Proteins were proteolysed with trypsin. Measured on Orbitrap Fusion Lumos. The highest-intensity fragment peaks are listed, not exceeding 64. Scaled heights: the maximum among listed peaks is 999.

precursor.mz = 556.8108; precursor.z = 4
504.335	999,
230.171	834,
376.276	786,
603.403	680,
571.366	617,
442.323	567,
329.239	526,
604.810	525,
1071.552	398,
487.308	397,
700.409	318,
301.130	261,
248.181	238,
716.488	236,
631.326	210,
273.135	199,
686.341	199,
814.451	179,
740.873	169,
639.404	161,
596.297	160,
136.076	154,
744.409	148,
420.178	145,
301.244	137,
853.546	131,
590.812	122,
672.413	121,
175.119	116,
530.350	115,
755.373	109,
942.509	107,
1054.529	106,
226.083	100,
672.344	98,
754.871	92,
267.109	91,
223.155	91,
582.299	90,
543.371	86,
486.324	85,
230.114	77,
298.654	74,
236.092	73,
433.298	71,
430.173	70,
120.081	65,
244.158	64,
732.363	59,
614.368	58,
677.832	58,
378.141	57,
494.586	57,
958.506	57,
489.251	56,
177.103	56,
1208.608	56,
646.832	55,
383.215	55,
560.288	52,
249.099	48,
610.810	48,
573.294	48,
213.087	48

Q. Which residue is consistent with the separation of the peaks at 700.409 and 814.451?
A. Here the gap is 114.042, a match for asparagine (N) with its residue mass of 114.043.

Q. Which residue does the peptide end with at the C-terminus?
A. Lysine, written K.

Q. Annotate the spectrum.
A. y1 (376.276), y2 (504.335), y3 (603.403), y4 (716.488), y5 (853.546), b1 (329.239), b2 (442.323), b3 (571.366), b4 (700.409), b5 (814.451), b6 (942.509), b7 (1071.552), b8 (1208.608), b8(2+) (604.810), b9(2+) (686.341), b10(2+) (754.871), y2-H2O (486.324), y2-NH3 (487.308), y2-NH3(2+) (244.158), b7-NH3 (1054.529), b8-NH3(2+) (596.297), b9-NH3(2+) (677.832), a1 (301.244), a3 (543.371), a4 (672.413), internal EH-H2O (249.099), internal EH (267.109), internal HY-CO (273.135), internal HY (301.130), internal EHY (430.173), immonium Y (136.076), intact tag (230.171), b10(2+) M+1 (755.373)

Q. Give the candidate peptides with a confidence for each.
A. (tmt)-VLEENQEHYHIVQK(tmt)
Probability correct: 0.99